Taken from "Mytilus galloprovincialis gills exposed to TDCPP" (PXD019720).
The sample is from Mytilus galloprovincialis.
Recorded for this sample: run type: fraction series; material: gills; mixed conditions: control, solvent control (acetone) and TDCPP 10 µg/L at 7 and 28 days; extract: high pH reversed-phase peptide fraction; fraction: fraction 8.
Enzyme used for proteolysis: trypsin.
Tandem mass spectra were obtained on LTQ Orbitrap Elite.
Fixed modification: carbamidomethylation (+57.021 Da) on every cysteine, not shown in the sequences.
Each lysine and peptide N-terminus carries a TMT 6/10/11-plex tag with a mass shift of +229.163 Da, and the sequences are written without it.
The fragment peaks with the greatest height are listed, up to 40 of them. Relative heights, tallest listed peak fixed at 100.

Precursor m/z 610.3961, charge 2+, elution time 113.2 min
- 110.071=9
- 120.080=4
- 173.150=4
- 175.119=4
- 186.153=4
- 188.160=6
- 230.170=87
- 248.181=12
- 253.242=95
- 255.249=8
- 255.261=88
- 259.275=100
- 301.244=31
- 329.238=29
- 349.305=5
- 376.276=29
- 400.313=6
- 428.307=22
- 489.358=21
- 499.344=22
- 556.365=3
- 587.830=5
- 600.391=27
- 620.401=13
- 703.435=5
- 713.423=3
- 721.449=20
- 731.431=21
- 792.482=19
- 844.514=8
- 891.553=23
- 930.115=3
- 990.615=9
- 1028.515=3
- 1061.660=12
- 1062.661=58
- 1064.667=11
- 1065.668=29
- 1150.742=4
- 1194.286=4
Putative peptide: VVATMIK
How sure: 0.99
PTMs: only the fixed ones | Chemical formula: C50[13C]8H104N10[15N]2O13S | Backbone bonds with an ion: 6 of 6 | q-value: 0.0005 | Residues whose order the peaks leave open: none
Ions assigned: 230.17 [intact tag] | 301.24 [a1] | 329.24 [b1] | 376.28 [y1] | 400.31 [a2] | 428.31 [b2] | 489.36 [y2] | 499.34 [b3] | 600.39 [b4] | 620.40 [y3] | 703.44 [y4-H2O] | 713.42 [b5-H2O] | 721.45 [y4] | 731.43 [b5] | 792.48 [y5] | 844.51 [b6] | 891.55 [y6]